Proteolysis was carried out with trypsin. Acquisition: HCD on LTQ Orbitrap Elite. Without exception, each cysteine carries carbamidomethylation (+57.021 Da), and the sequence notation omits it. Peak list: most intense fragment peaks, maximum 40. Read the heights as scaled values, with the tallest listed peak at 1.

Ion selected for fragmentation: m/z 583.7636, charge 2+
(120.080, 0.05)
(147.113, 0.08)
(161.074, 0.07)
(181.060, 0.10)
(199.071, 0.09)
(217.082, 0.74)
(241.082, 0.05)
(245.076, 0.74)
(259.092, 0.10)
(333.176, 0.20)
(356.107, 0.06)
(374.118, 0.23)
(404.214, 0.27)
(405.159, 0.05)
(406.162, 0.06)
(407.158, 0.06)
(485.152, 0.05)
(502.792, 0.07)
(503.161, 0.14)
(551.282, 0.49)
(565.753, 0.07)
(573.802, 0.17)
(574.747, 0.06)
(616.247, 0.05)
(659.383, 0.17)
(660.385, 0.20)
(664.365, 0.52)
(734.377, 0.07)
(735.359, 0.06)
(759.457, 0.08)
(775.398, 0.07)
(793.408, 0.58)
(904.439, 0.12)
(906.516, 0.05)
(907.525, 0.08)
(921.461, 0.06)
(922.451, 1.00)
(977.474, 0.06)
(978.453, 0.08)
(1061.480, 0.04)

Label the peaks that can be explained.
y1 +K at 147.113 | y3 +GE at 333.176 | y4 +A at 404.214 | y5 +F at 551.282 | y6 +L at 664.365 | y7 +Q[Deamidated] at 793.408 | y8 +E at 922.451 | b2 +DE at 245.076 | b3 +E at 374.118 | b4 +Q[Deamidated] at 503.161 | b5 +L at 616.247 | y7-H2O at 775.398 | y8-H2O at 904.439 | b3-H2O at 356.107 | b4-H2O at 485.152 | a2 at 217.082 | EE-H2O internal at 241.082 | EE internal at 259.092 | F immonium at 120.080

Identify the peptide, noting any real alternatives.
- DEEQ[Deamidated]LFAGEK (0.99)

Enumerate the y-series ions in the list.
y1, y3, y4, y5, y6, y7 and y8.

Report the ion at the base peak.
The peak at m/z 922.451 is assigned to y8, which represents the last 8 residues (EQLFAGEK), charge 1+.

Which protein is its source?
Pre-mRNA-splicing factor ATP-dependent RNA helicase-like protein cdc28 (cdc28, Q10752), residues 261 to 270.